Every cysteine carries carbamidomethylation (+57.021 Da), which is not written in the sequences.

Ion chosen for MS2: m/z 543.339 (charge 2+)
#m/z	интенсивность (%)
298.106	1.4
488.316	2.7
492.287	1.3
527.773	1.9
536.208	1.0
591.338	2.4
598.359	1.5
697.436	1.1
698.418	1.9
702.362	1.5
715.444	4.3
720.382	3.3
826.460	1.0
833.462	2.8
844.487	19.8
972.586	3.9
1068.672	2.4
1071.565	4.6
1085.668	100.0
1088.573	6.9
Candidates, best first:
1. LKEQVVK[+86.0368]R - 0.85
Chemical formula: C48H88N14O14 | Matched intensity: 82% | Bonds covered: 5 of 7 | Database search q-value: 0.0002 | Species: Mus musculus | Observed mass: 1084.663 Da | Order taken from the database: Q4-V5, K7-R8
Matched peaks:
mz,ion
488.316,y3
715.444,y5
844.487,y6
972.586,y7
598.359,b5
697.436,b6
698.418,y5-NH3
1085.668,prec

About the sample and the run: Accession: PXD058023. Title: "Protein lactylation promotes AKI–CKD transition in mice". The sample analysed here came from Mus musculus. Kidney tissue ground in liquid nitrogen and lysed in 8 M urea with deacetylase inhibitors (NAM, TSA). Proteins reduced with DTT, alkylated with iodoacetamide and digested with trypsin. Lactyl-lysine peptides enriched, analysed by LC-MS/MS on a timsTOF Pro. Sample conditions: material: kidney. Digested with trypsin. The data come from timsTOF Pro. Multiply charged fragments may be listed at their singly charged m/z, since the data were charge-deconvoluted.